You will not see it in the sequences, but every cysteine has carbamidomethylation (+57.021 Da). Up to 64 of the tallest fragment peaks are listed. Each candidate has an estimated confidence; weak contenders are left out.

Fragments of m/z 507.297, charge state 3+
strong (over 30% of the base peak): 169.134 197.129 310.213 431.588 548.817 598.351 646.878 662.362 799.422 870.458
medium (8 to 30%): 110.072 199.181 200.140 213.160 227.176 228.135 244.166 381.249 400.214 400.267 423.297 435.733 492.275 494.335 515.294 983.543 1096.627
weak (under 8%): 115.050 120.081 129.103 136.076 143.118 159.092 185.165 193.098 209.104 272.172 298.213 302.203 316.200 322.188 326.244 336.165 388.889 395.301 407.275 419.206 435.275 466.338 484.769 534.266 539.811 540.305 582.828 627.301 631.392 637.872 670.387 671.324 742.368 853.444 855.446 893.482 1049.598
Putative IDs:
#1 GGIPVLLAHFDRPK - secure
Modified residues: none
Molecular formula: C71H114N20O17
Calculated monoisotopic mass: 1518.8671 Da
Share of listed intensity explained: 90%
Matched peaks: imm. H 110.072, b2+ 115.050, imm. F 120.081, y1-H2O+ 129.103, int PV-CO 169.134, int VL-CO 185.165, int PV 197.129, int LL-CO 199.181, a3+ 200.140, int AH 209.104, int VL 213.160, int LL 227.176, b3+ 228.135, y2+ 244.166, int LLA 298.213, int IPV 310.213, int LAH 322.188, int VLL 326.244, y6++ 400.214, y3+ 400.267, int FDR 419.206, int IPVL 423.297, y11+++ 431.588, int LLAH 435.275, y7++ 435.733, y8++ 492.275, int PVLLA 494.335, y4+ 515.294, y9-H2O++ 539.811, y9-NH3++ 540.305, y9++ 548.817, y10++ 598.351, int PVLLAH 631.392, y11-H2O++ 637.872, y11++ 646.878, y5+ 662.362, y6+ 799.422, y7+ 870.458, y8+ 983.543, y9+ 1096.627

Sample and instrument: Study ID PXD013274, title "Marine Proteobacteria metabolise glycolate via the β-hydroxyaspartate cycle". Source species: Paracoccus denitrificans PD1222. Sample details: strain: PD1222; material: cells; time: mid-exponential phase; extract: SDS lysate, tryptic peptides (SP3). The proteins were cleaved with trypsin. Source instrument: Q Exactive.